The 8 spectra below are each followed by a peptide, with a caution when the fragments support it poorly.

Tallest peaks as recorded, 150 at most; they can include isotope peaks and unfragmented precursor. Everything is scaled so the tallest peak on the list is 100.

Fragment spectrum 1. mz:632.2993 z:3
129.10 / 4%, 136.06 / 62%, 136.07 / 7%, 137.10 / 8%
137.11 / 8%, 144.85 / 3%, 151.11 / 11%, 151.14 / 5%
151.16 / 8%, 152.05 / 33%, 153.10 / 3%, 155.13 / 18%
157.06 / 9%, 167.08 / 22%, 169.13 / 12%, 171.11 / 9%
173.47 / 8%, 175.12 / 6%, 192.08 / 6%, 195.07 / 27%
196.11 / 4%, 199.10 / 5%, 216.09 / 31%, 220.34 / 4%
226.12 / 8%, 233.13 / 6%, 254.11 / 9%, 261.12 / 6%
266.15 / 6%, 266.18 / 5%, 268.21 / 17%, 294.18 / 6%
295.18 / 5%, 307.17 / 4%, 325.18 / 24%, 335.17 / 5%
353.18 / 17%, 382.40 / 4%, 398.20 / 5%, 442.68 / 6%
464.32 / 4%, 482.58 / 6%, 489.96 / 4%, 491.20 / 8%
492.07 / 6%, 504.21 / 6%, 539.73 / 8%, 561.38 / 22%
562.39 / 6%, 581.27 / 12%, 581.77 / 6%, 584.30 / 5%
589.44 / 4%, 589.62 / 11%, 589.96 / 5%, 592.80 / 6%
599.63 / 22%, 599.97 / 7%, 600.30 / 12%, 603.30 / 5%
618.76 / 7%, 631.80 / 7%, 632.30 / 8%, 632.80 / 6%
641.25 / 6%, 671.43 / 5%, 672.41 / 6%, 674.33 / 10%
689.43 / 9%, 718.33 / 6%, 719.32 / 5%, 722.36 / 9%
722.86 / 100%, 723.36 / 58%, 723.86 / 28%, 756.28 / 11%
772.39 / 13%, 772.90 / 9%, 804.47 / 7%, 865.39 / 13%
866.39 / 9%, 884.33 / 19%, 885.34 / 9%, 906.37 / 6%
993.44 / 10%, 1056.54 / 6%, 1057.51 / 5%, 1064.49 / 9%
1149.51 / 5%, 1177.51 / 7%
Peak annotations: y12^2 = 722.86; y12^2 M+1 = 723.36; y12^2 M+2 = 723.86; y5 = 561.38; parent-98^3 = 599.63; y1 = 155.13; y2 = 268.21; b4-98 = 353.18; y13^2 = 772.39; parent-98^3 M+2 = 600.30; b13-17^2 = 756.28; y11^2 = 674.33; b2-98 = 157.06; y13^2 M+1 = 772.90; y6 = 689.43; b3-98 = 254.11; y1-18 = 137.11; immonium Y = 136.07; parent-98^3 M+1 = 599.97; y7 = 804.47; b11-98^2 = 618.76; int PYQD = 504.21; int PVP = 294.18; y10^2 = 592.80; y6-17 = 672.41; y9 = 1056.54; y5 M+1 = 562.39; int PYQDH = 641.25; y4 = 464.32
Rank 1: SS(ph)PVPYQDHDQPPVLK(+8) (confidence 80%) / S(ph)SPVPYQDHDQPPVLK(+8) (confidence 20%)
Localization is not certain.

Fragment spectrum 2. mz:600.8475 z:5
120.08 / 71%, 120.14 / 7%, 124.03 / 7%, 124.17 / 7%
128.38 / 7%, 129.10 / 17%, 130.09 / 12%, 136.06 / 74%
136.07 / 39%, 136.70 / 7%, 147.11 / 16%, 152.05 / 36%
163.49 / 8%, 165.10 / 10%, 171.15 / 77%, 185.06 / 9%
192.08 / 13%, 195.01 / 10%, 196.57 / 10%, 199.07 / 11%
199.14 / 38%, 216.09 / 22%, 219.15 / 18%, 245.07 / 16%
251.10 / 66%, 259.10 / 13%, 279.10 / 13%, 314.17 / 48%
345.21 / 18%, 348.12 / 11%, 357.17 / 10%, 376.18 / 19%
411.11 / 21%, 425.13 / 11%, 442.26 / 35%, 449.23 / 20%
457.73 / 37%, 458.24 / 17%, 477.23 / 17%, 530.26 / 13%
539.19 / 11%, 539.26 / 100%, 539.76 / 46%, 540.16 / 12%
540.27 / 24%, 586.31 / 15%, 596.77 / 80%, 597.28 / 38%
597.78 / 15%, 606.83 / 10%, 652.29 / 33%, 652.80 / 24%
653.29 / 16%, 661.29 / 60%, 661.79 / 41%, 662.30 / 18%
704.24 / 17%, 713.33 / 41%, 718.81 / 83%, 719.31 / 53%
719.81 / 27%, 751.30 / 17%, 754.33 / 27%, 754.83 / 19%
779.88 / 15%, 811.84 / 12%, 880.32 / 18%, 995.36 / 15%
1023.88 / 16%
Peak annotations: y10^2 = 539.26; y13^2 = 718.81; y11^2 = 596.77; a2 = 171.15; immonium F = 120.08; int YS = 251.10; y12^2 = 661.29; y13^2 M+1 = 719.31; b3 = 314.17; y10^2 M+1 = 539.76; y12^2 M+1 = 661.79; immonium Y = 136.07; y11^2 M+1 = 597.28; b2 = 199.14; y9^2 = 457.73; y4 = 442.26; y12-18^2 = 652.29; y13^2 M+2 = 719.81; y14^2 = 754.33; y10^2 M+2 = 540.27; y12-18^2 M+1 = 652.80; a4 = 449.23; y14^2 M+1 = 754.83; y3 = 345.21; y12^2 M+2 = 662.30; y1-18 = 129.10; y9^2 M+1 = 458.24; b4 = 477.23; int DE = 245.07; y1 = 147.11; y6 = 586.31; y11^2 M+2 = 597.78; int DY = 279.10; y10-18^2 = 530.26; y1-17 = 130.09; y15^2 = 811.84
Rank 1: VVDYSQFQES(ph)DDADEDYGRDSGPPTK (confidence 70%) / VVDYS(ph)QFQESDDADEDYGRDSGPPTK (confidence 25%)
Localization is not certain.

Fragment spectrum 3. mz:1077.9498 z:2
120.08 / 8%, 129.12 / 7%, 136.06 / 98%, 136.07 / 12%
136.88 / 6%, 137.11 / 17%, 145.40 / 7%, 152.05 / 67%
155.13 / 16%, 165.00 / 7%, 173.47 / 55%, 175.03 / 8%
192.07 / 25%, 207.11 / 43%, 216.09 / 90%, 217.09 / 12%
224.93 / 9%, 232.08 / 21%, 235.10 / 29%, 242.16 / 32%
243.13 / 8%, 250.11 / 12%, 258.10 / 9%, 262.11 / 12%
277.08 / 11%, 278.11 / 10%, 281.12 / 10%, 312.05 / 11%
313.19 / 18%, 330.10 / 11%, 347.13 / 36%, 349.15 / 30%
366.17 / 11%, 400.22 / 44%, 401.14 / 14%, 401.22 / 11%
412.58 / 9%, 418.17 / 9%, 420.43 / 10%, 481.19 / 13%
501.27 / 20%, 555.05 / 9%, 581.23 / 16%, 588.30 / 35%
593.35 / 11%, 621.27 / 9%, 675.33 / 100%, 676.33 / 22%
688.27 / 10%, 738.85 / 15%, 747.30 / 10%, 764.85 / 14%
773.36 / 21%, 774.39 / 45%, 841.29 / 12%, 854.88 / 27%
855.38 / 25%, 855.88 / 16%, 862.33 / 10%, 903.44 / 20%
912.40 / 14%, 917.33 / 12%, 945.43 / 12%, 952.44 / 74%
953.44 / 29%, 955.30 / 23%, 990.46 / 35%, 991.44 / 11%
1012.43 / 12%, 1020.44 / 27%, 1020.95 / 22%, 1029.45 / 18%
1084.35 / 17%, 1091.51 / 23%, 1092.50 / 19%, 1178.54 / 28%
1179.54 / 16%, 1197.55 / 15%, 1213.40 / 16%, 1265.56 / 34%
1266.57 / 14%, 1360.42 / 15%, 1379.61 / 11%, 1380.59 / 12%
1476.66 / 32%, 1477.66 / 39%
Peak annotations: y7 = 675.33; y8 = 774.39; y4 = 400.22; a2 = 207.11; y15 M+1 = 1477.66; y6 = 588.30; y10 = 990.46; y13 = 1265.56; y15 = 1476.66; y2 = 242.16; b3 = 349.15; b2 = 235.10; y12 = 1178.54; y17-98^2 = 854.88; y17-98^2 M+1 = 855.38; y11 = 1091.51; y7 M+1 = 676.33; y16-98^2 = 773.36; y9 = 903.44; y5 = 501.27; y11 M+1 = 1092.50; y3 = 313.19; y1-18 = 137.11; y1 = 155.13; y17-98^2 M+2 = 855.88; b5-98 = 581.23; y12 M+1 = 1179.54; y15^2 = 738.85; y13 M+1 = 1266.57; int FN = 262.11; int NY-28 = 250.11; immonium Y = 136.07; y4 M+1 = 401.22; y14 = 1379.61; int NY = 278.11; immonium F = 120.08
Rank 1: SFNYS(ph)PNSSTSEVSSTSASK(+8) (confidence 99%)
Molecular formula: C79[13C]6H132N21[15N]2O40P
Theoretical neutral mass: 2153.8882 Da
Precursor error: -1.4 ppm
Backbone bonds with an ion: 17 of 19

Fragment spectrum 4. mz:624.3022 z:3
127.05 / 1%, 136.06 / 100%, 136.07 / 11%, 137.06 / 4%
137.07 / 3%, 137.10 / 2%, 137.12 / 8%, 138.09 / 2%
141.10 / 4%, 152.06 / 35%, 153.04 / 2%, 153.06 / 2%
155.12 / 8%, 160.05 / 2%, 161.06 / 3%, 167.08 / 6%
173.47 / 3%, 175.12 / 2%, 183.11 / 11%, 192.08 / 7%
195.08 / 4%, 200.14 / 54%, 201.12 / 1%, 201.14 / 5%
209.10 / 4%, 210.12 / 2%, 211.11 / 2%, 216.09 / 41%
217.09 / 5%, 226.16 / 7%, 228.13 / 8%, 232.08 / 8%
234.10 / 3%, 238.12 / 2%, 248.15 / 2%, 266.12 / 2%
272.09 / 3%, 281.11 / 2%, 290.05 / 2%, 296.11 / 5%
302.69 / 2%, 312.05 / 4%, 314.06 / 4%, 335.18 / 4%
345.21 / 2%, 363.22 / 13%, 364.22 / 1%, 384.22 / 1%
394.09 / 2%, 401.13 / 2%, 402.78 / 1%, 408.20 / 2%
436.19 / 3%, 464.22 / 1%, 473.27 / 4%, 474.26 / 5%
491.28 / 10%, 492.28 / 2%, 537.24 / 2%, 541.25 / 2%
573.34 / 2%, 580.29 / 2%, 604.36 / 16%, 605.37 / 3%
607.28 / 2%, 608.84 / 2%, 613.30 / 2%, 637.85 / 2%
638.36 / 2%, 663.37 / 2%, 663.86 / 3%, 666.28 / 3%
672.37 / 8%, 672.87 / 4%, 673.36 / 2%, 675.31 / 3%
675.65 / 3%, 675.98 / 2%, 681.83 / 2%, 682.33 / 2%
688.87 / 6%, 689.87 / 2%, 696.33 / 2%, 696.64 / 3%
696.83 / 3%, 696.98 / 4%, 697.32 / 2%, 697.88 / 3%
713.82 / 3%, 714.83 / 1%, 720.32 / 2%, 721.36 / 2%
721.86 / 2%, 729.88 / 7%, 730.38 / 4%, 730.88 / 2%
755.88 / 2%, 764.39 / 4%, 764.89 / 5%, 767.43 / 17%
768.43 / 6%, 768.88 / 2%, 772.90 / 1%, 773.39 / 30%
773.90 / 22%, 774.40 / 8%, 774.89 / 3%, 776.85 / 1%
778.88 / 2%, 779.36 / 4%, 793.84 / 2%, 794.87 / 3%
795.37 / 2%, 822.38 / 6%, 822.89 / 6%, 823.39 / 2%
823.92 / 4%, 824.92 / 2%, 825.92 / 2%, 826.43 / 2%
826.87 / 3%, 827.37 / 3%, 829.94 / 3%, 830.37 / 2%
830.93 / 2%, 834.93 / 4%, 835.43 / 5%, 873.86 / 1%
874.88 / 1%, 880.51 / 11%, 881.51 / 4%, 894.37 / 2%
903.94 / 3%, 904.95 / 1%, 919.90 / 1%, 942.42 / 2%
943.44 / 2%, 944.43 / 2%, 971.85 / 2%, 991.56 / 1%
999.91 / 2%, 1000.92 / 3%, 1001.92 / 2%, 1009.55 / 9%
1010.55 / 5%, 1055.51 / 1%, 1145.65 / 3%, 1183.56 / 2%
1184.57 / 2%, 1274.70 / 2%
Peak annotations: a2 = 200.14; y13-98^2 = 773.39; y13-98^2 M+1 = 773.90; y6 = 767.43; y5 = 604.36; y3 = 363.22; immonium Y = 136.07; y7 = 880.51; y4 = 491.28; y8 = 1009.55; b2 = 228.13; y13-98^2 M+2 = 774.40; y11-98^2 = 672.37; y1-18 = 137.12; y12-98^2 = 729.88; y2 = 226.16; y13^2 = 822.38; y13^2 M+1 = 822.89; y6 M+1 = 768.43; y4-17 = 474.26; y8 M+1 = 1010.55; a2 M+1 = 201.14; y7 M+1 = 881.51; y12-98^2 M+1 = 730.38; y11-98^2 M+1 = 672.87; y4-18 = 473.27; y5 M+1 = 605.37; y13-98^2 M+3 = 774.89; y14-98^2 = 829.94; y9 = 1145.65; y10^2 = 637.85; b2-17 = 211.11; y12-98^2 M+2 = 730.88; y12^2 = 778.88; y11-98^2 M+2 = 673.36; y3-18 = 345.21; y4 M+1 = 492.28; y9^2 = 573.34; y5^2 = 302.69; y13^2 M+2 = 823.39; y10^2 M+1 = 638.36; y11^2 = 721.36; y11^2 M+1 = 721.86; y10 = 1274.70; b2-18 = 210.12; y6^2 = 384.22; y3 M+1 = 364.22
Rank 1: NLSDS(ph)EK(+8)ELYIQHAK(+8) (confidence 99%)
Molecular formula: C65[13C]12H124N17[15N]4O30P
Theoretical neutral mass: 1869.8845 Da
Precursor error: +0.2 ppm
Backbone bonds with an ion: 12 of 14

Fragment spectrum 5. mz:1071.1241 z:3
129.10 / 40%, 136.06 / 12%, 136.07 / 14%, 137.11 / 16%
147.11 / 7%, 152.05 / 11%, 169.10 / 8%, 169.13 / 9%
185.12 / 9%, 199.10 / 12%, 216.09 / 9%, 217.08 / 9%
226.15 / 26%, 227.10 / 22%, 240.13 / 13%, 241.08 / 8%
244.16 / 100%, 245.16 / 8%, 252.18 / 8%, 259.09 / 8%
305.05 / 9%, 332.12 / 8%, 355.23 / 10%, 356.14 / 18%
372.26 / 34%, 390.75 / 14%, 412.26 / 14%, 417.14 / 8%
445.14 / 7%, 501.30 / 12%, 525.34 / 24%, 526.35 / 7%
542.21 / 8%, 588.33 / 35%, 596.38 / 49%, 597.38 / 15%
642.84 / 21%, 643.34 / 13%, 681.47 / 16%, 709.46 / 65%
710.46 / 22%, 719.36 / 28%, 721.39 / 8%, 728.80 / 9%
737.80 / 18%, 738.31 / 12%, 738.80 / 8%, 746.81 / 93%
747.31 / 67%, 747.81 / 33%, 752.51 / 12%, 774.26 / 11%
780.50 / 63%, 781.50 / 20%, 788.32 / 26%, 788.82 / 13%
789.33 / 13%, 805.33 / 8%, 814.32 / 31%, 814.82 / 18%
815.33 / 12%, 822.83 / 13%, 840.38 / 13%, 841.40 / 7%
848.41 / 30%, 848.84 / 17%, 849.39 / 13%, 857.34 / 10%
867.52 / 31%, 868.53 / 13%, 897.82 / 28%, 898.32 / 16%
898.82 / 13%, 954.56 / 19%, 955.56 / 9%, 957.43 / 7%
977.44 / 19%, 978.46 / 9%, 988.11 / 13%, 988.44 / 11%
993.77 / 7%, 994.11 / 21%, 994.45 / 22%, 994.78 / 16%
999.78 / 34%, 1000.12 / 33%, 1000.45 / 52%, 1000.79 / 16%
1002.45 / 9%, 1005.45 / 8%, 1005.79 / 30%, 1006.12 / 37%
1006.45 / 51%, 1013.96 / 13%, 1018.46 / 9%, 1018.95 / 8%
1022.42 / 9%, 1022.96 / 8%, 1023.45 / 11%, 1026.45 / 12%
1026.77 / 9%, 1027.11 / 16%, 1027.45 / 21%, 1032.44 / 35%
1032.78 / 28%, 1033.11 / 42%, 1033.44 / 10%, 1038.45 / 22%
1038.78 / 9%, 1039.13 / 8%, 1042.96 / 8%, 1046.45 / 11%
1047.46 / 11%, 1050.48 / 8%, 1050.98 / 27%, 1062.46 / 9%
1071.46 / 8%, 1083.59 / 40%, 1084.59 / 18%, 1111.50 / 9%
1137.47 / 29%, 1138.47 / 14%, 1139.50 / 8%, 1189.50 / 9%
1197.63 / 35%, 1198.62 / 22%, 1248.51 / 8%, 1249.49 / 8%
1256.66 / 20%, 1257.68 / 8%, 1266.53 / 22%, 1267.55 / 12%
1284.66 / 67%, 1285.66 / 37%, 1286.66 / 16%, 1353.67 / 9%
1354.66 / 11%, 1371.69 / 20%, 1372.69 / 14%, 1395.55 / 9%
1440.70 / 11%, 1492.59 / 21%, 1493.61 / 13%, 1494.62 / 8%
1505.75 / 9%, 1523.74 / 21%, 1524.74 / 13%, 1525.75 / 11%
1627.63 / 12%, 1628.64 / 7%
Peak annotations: y2 = 244.16; y12^2 = 746.81; y12^2 M+1 = 747.31; b13 = 1284.66; b7 = 709.46; b8 = 780.50; b6 = 596.38; b11 = 1083.59; y1-18 = 129.10; b13 M+1 = 1285.66; y5 = 588.33; b12 = 1197.63; y3 = 372.26; y12^2 M+2 = 747.81; b9 = 867.52; y7 = 848.41; y9 = 1137.47; y6 = 719.36; y13-98^2 = 788.32; y2-18 = 226.15; b5 = 525.34; parent-98^3 = 1038.45; int PE = 227.10; b12 M+1 = 1198.62; y10 = 1266.53; b7 M+1 = 710.46; y12 = 1492.59; b13^2 = 642.84; b8 M+1 = 781.50; a13 = 1256.66; b14 = 1371.69; b10 = 954.56; y8 = 977.44; int PEE = 356.14; y12-18^2 = 737.80; b11 M+1 = 1084.59; b13 M+2 = 1286.66; a7 = 681.47; b6 M+1 = 597.38; b14 M+1 = 1372.69; y9 M+1 = 1138.47; b4 = 412.26; b8^2 = 390.75; y13-98^2 M+1 = 788.82; y13-98^2 M+2 = 789.33; b9 M+1 = 868.53; y12 M+1 = 1493.61; b13^2 M+1 = 643.34; a8 = 752.51; int PE-28 = 199.10; y12-18^2 M+1 = 738.31; y4 = 501.30; y10 M+1 = 1267.55; b15-98 = 1440.70; b14-17 = 1354.66; int PEEC(cam)EE = 774.26; b7^2 = 355.23; y8 M+1 = 978.46; b10 M+1 = 955.56; y11 = 1395.55; parent-98^3 M+1 = 1038.78; int LA = 185.12; int SE = 217.08; y12 M+2 = 1494.62; y2 M+1 = 245.16; parent-98^3 M+2 = 1039.13; y10-17 = 1249.49; y12-18^2 M+2 = 738.80; b2-18 = 252.18; y10-18 = 1248.51; int EE = 259.09; a13 M+1 = 1257.68; int EE-18 = 241.08; b5 M+1 = 526.35; y1 = 147.11
Rank 1: RLAALALASSENSSS(ph)T(ph)PEEC(cam)EEMSEKPK (confidence 75%) / RLAALALASSENSS(ph)ST(ph)PEEC(cam)EEMSEKPK (confidence 20%)
Localization is not certain.

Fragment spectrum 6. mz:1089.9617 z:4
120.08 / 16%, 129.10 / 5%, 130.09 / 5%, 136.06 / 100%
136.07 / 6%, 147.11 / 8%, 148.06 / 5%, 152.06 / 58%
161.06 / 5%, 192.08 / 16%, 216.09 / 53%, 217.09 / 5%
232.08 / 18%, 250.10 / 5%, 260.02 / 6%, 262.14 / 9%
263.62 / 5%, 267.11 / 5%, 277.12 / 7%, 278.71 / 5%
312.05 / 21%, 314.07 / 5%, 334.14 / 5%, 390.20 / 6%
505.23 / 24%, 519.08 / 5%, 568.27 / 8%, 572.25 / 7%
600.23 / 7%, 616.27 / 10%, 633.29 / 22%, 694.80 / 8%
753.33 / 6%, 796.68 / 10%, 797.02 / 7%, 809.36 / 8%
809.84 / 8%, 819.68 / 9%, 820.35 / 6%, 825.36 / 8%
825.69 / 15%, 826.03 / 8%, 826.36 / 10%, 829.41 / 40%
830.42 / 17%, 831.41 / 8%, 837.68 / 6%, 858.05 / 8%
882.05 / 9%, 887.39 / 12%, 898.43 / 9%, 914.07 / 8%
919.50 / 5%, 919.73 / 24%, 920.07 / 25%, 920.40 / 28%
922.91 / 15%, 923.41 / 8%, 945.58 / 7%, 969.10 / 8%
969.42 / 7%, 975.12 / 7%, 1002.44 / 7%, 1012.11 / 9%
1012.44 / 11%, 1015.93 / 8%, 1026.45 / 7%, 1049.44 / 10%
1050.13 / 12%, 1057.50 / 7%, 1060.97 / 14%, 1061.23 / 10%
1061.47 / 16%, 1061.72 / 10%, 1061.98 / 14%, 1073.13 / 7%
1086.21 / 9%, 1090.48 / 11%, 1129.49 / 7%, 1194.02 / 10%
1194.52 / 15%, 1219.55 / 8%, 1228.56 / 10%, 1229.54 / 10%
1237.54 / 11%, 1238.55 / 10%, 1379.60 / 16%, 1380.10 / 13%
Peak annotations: y7 = 829.41; b25^3 M+2 = 920.40; b25^3 M+1 = 920.07; b25^3 = 919.73; y4 = 505.23; y5 = 633.29; y7 M+1 = 830.42; immonium F = 120.08; b19^2 M+1 = 1061.47; b21^2 M+1 = 1194.52; b17^2 = 922.91; b22^3 M+1 = 825.69; b19^2 M+2 = 1061.98; b19^2 = 1060.97; b16^2 = 887.39; b22^2 = 1237.54; b22-18^2 = 1228.56; b28^3 = 1049.44; b21^2 = 1194.02; y5-17 = 616.27; b22^3 M+3 = 826.36; y8-98 = 898.43; y2 = 262.14; b22^3 M+2 = 826.03; y1 = 147.11; b17^2 M+1 = 923.41; b12^2 = 694.80; y24^3 = 914.07; b14^2 = 809.36; y7 M+2 = 831.41; b22^3 = 825.36; int PVQDQ = 568.27; b20^2 = 1129.49; y3 = 390.20; b20^3 = 753.33; y1-18 = 129.10; y1-17 = 130.09; b3 = 334.14
Rank 1: GEFEHSETREGETQGVAFEHESPADFQNSQS(ph)PVQDQDK (confidence 85%) / GEFEHSETREGETQGVAFEHESPADFQNS(ph)QSPVQDQDK (confidence 5%) / GEFEHSETREGETQGVAFEHES(ph)PADFQNSQSPVQDQDK (confidence 5%)
Localization is not certain.
Molecular formula: C179H263N52O74P
Theoretical neutral mass: 4355.8153 Da
Precursor error: +0.6 ppm
Backbone bonds with an ion: 17 of 37

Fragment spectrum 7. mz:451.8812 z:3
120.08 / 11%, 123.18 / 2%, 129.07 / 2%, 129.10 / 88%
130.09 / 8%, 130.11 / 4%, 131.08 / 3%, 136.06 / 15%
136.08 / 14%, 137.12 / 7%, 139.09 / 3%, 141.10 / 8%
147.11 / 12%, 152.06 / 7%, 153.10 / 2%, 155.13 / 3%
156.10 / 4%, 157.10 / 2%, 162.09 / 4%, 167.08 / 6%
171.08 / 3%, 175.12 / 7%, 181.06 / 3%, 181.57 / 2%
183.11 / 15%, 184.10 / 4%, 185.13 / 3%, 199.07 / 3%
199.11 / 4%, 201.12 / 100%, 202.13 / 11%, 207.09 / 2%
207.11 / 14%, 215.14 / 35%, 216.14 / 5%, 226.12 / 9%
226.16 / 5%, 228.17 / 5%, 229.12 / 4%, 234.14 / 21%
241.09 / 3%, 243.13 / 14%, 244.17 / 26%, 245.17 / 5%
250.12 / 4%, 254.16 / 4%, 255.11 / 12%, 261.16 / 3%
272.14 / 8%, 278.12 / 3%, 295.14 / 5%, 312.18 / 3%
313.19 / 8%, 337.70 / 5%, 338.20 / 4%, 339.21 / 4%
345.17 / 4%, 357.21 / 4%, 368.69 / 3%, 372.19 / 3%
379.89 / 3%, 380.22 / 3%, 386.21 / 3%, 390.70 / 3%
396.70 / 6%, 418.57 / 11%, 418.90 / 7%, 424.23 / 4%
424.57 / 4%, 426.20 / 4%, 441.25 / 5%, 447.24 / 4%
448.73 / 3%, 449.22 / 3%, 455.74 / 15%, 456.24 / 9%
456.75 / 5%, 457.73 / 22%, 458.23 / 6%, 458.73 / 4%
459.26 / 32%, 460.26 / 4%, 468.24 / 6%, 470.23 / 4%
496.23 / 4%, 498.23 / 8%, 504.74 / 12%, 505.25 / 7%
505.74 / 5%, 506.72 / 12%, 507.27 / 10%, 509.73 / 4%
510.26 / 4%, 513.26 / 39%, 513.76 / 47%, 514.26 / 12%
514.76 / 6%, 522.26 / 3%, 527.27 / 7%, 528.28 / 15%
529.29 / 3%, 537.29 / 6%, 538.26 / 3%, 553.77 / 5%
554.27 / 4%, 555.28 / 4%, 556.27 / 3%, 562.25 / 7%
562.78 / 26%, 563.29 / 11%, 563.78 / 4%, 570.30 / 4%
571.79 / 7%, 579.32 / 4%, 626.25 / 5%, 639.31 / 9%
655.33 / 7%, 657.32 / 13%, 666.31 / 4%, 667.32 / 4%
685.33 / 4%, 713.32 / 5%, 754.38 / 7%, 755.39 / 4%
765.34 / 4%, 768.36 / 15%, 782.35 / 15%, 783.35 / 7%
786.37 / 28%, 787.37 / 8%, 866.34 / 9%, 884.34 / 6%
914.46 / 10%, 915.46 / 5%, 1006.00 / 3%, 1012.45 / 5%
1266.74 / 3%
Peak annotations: y1-18 = 129.10; a2 = 215.14; y4 = 459.26; y7-98 = 786.37; y8-98^2 = 457.73; y2 = 234.14; y5-98 = 528.28; b2 = 243.13; y6-98 = 657.32; y1 = 147.11; y8^2 = 506.72; y9-98^2 = 507.27; y8-98 = 914.46; y7-18 = 866.34; y7-98 M+1 = 787.37; y1-17 = 130.09; y10-98^2 = 571.79; y7 = 884.34; y8-98^2 M+1 = 458.23; y5 = 626.25; y2-18 = 216.14; y8 = 1012.45; y4-18 = 441.25; y8-98 M+1 = 915.46; int EVK = 357.21; y4 M+1 = 460.26; b10-98^2 = 555.28; int EVK-18 = 339.21; y1-18 M+1 = 130.11; y3-17 = 345.17; y8-98^2 M+2 = 458.73; y5-98 M+1 = 529.29; y9^2 = 556.27
Rank 1: IEVKEES(ph)PQSK (confidence 99%)
Molecular formula: C54H93N14O24P
Theoretical neutral mass: 1352.6225 Da
Precursor error: -0.5 ppm
Backbone bonds with an ion: 7 of 10

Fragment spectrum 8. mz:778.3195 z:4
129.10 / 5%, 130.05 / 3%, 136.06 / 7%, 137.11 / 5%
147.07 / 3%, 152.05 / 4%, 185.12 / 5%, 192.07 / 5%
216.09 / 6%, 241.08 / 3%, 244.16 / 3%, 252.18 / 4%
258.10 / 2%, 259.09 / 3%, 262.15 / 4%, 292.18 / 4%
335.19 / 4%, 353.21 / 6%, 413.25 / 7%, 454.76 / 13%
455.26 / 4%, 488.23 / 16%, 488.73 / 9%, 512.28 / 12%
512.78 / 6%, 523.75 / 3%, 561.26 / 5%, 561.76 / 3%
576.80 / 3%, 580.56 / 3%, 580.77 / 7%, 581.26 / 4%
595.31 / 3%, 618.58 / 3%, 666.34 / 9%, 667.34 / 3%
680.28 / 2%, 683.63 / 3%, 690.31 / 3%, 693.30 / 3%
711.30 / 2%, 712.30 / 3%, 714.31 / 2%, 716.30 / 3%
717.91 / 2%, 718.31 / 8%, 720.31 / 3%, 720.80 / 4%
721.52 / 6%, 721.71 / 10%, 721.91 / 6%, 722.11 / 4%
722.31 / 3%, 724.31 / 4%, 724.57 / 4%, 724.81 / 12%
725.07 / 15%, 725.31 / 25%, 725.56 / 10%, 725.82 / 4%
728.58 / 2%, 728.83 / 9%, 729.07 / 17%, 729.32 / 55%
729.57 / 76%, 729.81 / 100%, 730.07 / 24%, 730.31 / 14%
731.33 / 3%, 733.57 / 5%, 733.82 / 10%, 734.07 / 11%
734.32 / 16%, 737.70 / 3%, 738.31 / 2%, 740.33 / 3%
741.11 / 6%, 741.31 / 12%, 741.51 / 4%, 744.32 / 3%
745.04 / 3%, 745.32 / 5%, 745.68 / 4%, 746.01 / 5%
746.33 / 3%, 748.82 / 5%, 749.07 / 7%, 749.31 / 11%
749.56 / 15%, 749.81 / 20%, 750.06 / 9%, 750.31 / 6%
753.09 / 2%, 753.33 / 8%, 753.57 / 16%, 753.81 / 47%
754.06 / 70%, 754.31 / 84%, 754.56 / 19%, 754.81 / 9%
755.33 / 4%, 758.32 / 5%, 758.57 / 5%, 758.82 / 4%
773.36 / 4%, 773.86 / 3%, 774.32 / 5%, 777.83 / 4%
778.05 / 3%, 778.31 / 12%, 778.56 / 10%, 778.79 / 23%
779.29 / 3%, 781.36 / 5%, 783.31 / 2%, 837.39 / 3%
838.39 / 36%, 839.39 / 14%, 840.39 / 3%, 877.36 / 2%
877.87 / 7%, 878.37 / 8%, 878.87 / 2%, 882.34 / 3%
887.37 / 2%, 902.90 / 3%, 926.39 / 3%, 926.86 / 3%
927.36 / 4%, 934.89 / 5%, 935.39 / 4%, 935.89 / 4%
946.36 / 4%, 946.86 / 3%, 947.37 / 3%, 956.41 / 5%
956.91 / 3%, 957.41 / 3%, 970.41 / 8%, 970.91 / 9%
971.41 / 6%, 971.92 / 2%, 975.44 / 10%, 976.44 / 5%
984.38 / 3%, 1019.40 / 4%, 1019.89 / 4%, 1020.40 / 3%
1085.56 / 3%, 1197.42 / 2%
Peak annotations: parent-98^4 M+2 = 754.31; parent-98^4 M+1 = 754.06; parent-98^4 = 753.81; y8 = 838.39; parent-98^4 M+3 = 754.56; y9^2 = 488.23; y8 M+1 = 839.39; b7-98^2 = 454.76; b8-98^2 = 512.28; parent^4 = 778.31; parent^4 M+1 = 778.56; y9 = 975.44; y9^2 M+1 = 488.73; y6 = 666.34; b6^2 = 413.25; y11^2 = 580.77; y3 = 353.21; b8-98^2 M+1 = 512.78; y1 = 185.12; b8^2 = 561.26; y9 M+1 = 976.44; y11^2 M+1 = 581.26; y17-98^2 = 946.36; b7-98^2 M+1 = 455.26; b16-98^2 = 1019.40; b14-98^2 M+1 = 927.36; b16-98^2 M+1 = 1019.89; b4^2 = 292.18; y5 = 595.31; b8^2 M+1 = 561.76; y17-98^2 M+1 = 946.86; b14-98^2 = 926.86; y10^2 = 523.75; y6 M+1 = 667.34; b16-98^2 M+2 = 1020.40; y17-98^2 M+2 = 947.37; b10^2 = 690.31; y8 M+2 = 840.39; b9-98^2 = 576.80
Rank 1: R(+10)LHR(+10)IET(ph)DEEES(ph)C(cam)DNAHGDANQPAR(+10) (confidence 99%)
Molecular formula: C97[13C]18H184N30[15N]12O52P2S
Theoretical neutral mass: 3109.2489 Da
Precursor error: +0.0 ppm
Backbone bonds with an ion: 12 of 24

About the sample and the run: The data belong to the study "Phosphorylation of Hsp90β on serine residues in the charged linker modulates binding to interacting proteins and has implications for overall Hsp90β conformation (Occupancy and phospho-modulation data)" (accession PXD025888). Sample species: Homo sapiens. Spectrometer: Orbitrap Fusion.